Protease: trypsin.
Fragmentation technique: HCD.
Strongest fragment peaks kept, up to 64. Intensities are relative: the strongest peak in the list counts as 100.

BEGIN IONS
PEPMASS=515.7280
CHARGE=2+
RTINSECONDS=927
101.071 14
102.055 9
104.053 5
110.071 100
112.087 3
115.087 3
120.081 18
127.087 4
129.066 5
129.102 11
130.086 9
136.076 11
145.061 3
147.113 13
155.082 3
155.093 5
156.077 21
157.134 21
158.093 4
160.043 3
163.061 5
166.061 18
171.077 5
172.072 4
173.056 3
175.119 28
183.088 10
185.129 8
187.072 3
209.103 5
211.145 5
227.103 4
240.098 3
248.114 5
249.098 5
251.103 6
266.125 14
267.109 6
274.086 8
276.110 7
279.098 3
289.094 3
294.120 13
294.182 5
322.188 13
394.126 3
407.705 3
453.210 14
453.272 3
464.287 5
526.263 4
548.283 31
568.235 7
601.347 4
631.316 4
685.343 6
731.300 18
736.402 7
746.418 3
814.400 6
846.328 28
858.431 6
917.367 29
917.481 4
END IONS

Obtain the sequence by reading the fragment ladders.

Precursor m/z 515.7280, charge 2+, neutral mass 1029.441 Da.

y ladder, starting at 19.018 for water plus a proton, read from the C-terminus:
y1 175.119: +156.101 = R
y3 453.210: +278.091 = a gap that fits D + Y, or F + M, or M + M(+15.99) (order open)
y4 568.235: +115.025 = D
y5 731.300: +163.065 = Y
y6 846.328: +115.028 = D
y7 917.367: +71.039 = A
MH+ minus the last y ion: 113.08 = L/I

Together the steps give LADYD[278.091 Da]R, with each open stretch written as its mass. I and L are not distinguished.

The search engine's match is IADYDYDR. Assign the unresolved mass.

Gap 278.091 -> YD (278.090)
The peptide's calculated mass is 1029.440 Da.

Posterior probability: 99%
Peak annotations:
- y1, 175.12
- y3, 453.21
- y4, 568.24
- y5, 731.30
- y6, 846.33
- y7, 917.37
- b2, 185.13
- y1-NH3, 158.09
- y4-NH3++, 276.11
- a2, 157.13
- internal DYD, 394.13
- Imm-R-NH3, 112.09
- Imm-Y, 136.08